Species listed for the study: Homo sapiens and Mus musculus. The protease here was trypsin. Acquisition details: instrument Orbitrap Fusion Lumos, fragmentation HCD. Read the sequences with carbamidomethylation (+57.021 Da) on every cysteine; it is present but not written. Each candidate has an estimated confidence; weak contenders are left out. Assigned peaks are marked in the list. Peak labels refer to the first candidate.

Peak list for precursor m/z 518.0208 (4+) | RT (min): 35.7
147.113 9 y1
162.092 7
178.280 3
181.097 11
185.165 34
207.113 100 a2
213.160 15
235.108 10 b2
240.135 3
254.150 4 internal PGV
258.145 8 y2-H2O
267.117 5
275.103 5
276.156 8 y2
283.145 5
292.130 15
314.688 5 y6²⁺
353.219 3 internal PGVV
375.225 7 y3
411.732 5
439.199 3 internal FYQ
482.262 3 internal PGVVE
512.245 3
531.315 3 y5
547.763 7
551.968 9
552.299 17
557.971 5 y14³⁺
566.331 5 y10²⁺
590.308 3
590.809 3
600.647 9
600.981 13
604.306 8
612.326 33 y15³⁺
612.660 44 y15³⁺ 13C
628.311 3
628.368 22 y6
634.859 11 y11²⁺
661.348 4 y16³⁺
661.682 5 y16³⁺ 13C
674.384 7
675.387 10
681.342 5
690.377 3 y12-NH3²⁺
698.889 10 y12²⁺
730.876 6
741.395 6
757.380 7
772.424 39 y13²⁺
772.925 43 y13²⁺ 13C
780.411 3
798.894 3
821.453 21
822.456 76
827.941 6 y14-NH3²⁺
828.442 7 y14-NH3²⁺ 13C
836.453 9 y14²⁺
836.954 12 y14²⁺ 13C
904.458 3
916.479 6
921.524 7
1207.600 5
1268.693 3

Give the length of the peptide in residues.
Its length is 17 residues.

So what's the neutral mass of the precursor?
Take the m/z, subtract 1.00728, multiply what remains by 4, and you get 2068.054 Da.

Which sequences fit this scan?
* SFYQFQHYRAIPGVVEK 99%